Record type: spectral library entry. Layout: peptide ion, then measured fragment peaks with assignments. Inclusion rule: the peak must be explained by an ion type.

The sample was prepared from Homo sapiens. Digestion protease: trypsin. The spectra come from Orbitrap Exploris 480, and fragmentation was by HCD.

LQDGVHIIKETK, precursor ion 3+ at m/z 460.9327
129.10 : 999 (y1-H2O) | 130.09 : 274 (y1-NH3) | 147.11 : 372 (y1) | 230.15 : 130 (y2-H2O) |
242.15 : 171 (b2) | 248.16 : 675 (y2) | 359.19 : 188 (y3-H2O) | 409.18 : 250 (int. DGVH) |
434.76 : 425 (y7++) | 505.30 : 193 (y4) | 570.33 : 229 (y10++) | 618.38 : 381 (y5) |
625.35 : 189 (y11-H2O++) | 625.84 : 562 (y11-NH3++) | 633.30 : 225 (b6-NH3) | 731.47 : 325 (y6) |
868.53 : 184 (y7)
Confidence: 99%

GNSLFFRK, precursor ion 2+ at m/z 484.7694
120.08 : 844 (immonium F) | 129.10 : 399 (y1-H2O) | 130.09 : 161 (y1-NH3) | 147.11 : 202 (y1) |
155.05 : 242 (b2-NH3) | 172.07 : 313 (b2) | 241.09 : 260 (b3-H2O) | 259.10 : 153 (b3) |
355.72 : 113 (y5++) | 399.23 : 999 (y6++) | 450.28 : 284 (y3) | 597.35 : 758 (y4) |
710.44 : 275 (y5) | 797.48 : 388 (y6)
Confidence: 99%

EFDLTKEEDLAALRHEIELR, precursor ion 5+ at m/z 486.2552
120.08 : 999 (immonium F) | 157.13 : 80 (int. LA-CO) | 175.12 : 267 (y1) | 185.13 : 73 (int. LA) |
201.12 : 467 (int. DL-CO) | 215.14 : 60 (int. LT) | 229.12 : 100 (int. DL) | 230.15 : 110 (int. TK) |
249.12 : 150 (a2) | 259.11 : 229 (b2-H2O) | 288.20 : 351 (y2) | 374.13 : 77 (b3-H2O) |
379.55 : 65 (y9+++) | 403.23 : 68 (y10+++) | 403.57 : 93 (y10+++ isotope) | 417.24 : 151 (y3) |
476.77 : 76 (y7++) | 530.33 : 115 (y4) | 533.31 : 306 (y8++) | 560.31 : 99 (y9-NH3++) |
568.83 : 987 (y9++) | 604.35 : 980 (y10++) | 641.68 : 77 (y16+++) | 642.35 : 112 (y5-NH3) |
659.37 : 57 (y5) | 660.89 : 125 (y11++) | 718.40 : 146 (y12++) | 782.93 : 65 (y13++) |
796.42 : 85 (y6) | 847.45 : 225 (y14++)
Confidence: 99%

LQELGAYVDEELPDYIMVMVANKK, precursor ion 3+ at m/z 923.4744
129.10 : 140 (y1-H2O) | 136.08 : 341 (immonium Y) | 213.09 : 153 (int. PD) | 225.12 : 226 (b2-NH3) |
242.15 : 675 (b2) | 245.08 : 137 (int. DE) | 258.11 : 120 (int. QE) | 292.13 : 100 (int. GAY) |
353.18 : 115 (b3-H2O) | 354.16 : 87 (b3-NH3) | 371.19 : 489 (b3) | 374.12 : 220 (int. DEE) |
376.15 : 159 (int. PDY) | 460.29 : 172 (y4) | 473.19 : 71 (int. VDEE) | 489.23 : 104 (int. LPDY) |
559.36 : 113 (y5) | 690.40 : 241 (y6) | 704.87 : 157 (y12++) | 775.40 : 73 (b7) |
789.47 : 150 (y7) | 920.50 : 296 (y8) | 1033.59 : 113 (y9) | 1196.66 : 99 (y10) |
1247.59 : 78 (b11) | 1311.68 : 79 (y11) | 1391.70 : 83 (y12-NH3) | 1408.73 : 999 (y12) |
1521.82 : 130 (y13) | 1894.92 : 72 (y16) | 1895.93 : 96 (y16 isotope)
Confidence: 90%

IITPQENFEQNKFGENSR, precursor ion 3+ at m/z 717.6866
120.08 : 304 (immonium F) | 175.12 : 326 (y1) | 198.12 : 139 (int. PQ-CO) | 199.18 : 999 (a2) |
215.14 : 152 (int. IT) | 226.12 : 466 (int. PQ) | 227.18 : 604 (b2) | 328.22 : 109 (b3) |
355.17 : 185 (y6++) | 456.21 : 97 (int. TPQE) | 562.26 : 425 (y5) | 608.61 : 344 (y15+++) |
642.30 : 108 (y16+++) | 709.33 : 671 (y6) | 735.34 : 105 (y12++) | 791.35 : 124 (y13-NH3++) |
799.87 : 297 (y13++) | 837.42 : 175 (y7) | 855.38 : 265 (y14-NH3++) | 863.90 : 169 (y14++) |
903.91 : 208 (y15-NH3++) | 912.42 : 600 (y15++) | 934.43 : 101 (y8-NH3) | 951.46 : 241 (y8) |
954.44 : 125 (y16-NH3++) | 962.94 : 273 (y16++) | 1079.52 : 129 (y9) | 1208.56 : 225 (y10) |
1355.62 : 151 (y11) | 1598.71 : 122 (y13)
Confidence: 99%